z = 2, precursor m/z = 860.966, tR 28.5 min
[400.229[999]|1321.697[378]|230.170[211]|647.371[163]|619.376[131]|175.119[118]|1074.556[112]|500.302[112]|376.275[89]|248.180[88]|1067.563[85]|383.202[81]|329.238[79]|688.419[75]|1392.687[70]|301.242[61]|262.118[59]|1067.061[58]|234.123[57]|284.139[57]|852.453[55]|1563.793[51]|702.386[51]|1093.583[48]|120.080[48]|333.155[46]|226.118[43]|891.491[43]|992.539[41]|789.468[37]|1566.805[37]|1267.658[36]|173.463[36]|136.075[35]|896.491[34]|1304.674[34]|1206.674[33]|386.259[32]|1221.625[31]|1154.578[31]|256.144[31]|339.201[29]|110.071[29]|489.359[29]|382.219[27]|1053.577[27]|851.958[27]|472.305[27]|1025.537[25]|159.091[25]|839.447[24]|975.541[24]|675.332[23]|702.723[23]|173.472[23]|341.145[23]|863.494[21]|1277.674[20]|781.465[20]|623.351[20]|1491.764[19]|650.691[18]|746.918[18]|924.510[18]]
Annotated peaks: {"175.119": "y1 +R", "400.229": "y3 +PQ", "1074.556": "y9", "1221.625": "y10 +F", "1392.687": "y12 +GN", "329.238": "b1 +[TMT6plex]-V", "386.259": "b2 +G", "500.302": "b3 +N", "647.371": "b4 +F", "891.491": "b6 +PF", "992.539": "b7 +T", "1093.583": "b8 +T", "1206.674": "b9 +I", "1321.697": "b10 +D", "382.219": "y3-H2O", "383.202": "y3-NH3", "1304.674": "b10-NH3", "301.242": "a1", "472.305": "a3", "619.376": "a4", "863.494": "a6", "851.958": "parent-H2O 2+", "852.453": "parent-NH3 2+", "226.118": "int. PQ", "234.123": "int. NF-CO", "262.118": "int. NF", "341.145": "int. DPQ", "675.332": "int. PFTTID", "120.080": "imm F", "230.170": "whole tag"}
Ranking: {"[TMT6plex]-VGNFPFTTIDPQR": "almost certain"}
PTMs: a TMT 6/10/11-plex tag on the N-terminus | Chemical formula: C76[13C]4H122N19[15N]O22 | Theoretical neutral mass: 1719.9147 Da | Bond coverage: 10 of 12 | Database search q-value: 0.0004 | Measured neutral mass: 1719.917 Da

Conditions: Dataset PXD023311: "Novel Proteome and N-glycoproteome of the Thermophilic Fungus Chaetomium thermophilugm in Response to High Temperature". The sample material stems from Thermochaetoides thermophila. The enzyme used for digestion was trypsin. The measurements used Q Exactive Plus as the mass spectrometer and HCD for fragmentation.